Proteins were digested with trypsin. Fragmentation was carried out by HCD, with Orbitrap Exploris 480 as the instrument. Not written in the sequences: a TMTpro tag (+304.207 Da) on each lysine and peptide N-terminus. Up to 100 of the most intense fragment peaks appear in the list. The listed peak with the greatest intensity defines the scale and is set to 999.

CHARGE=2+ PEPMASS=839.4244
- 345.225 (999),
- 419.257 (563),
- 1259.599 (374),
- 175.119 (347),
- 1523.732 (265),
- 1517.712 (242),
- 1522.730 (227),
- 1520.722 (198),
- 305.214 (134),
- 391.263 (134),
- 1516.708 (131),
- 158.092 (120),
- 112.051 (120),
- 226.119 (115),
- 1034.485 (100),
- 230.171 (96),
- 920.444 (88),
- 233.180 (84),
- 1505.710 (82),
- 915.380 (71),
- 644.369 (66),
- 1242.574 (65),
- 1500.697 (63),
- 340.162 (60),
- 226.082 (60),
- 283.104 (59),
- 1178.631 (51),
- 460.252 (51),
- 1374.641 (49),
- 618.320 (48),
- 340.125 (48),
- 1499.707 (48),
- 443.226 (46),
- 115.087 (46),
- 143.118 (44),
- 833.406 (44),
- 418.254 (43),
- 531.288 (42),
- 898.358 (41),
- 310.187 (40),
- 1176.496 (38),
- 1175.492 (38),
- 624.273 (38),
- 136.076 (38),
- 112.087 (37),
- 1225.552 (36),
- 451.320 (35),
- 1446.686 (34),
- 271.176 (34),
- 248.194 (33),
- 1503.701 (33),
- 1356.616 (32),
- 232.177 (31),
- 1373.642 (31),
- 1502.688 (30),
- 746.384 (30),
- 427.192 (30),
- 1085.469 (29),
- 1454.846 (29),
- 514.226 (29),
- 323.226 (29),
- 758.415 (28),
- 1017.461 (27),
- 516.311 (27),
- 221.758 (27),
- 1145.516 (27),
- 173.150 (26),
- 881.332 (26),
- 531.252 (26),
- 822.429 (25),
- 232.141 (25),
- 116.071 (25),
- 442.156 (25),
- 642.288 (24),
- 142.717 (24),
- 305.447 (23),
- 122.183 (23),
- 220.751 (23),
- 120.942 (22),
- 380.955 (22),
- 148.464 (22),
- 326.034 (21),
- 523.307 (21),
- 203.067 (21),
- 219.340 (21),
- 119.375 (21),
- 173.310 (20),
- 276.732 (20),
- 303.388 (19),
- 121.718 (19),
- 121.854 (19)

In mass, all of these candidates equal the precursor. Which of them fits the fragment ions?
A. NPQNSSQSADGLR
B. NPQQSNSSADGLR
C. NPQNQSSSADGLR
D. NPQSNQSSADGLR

A, namely NPQNSSQSADGLR.

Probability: 99%
Peak identities: y3 = 345.225, b1 = 419.257, y12 = 1259.599, y1 = 175.119, tag ion = 305.214, a1 = 391.263, y1-NH3 = 158.092, int(PQ) = 226.119, y10 = 1034.485, y9 = 920.444, b3 = 644.369, y12-NH3 = 1242.574, int(PQN) = 340.162, y4 = 460.252, y6 = 618.320, y4-NH3 = 443.226, y8 = 833.406, y5 = 531.288, Imm-R-NH3 = 112.087, y2-NH3 = 271.176, y7 = 746.384, int(PQNS) = 427.192, int(PQNSS) = 514.226, b4 = 758.415, y10-NH3 = 1017.461, b2 = 516.311, y11-NH3 = 1145.516, int(PQNSSQ) = 642.288